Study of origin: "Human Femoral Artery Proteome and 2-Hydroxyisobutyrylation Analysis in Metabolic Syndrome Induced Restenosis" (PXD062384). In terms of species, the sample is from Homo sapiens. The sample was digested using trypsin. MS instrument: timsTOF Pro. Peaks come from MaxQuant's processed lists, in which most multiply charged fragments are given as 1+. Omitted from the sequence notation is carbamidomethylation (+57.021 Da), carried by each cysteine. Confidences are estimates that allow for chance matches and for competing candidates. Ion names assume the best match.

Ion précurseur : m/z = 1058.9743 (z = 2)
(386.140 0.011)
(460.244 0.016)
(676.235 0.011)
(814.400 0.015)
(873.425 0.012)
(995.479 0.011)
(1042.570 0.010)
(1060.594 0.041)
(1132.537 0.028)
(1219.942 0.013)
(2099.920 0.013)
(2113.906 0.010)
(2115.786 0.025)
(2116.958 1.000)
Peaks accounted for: 2116.958 p; 460.244 y4; 814.400 y7
Call: LCMVRPCEQEPEQPTDK
Conf.: 60%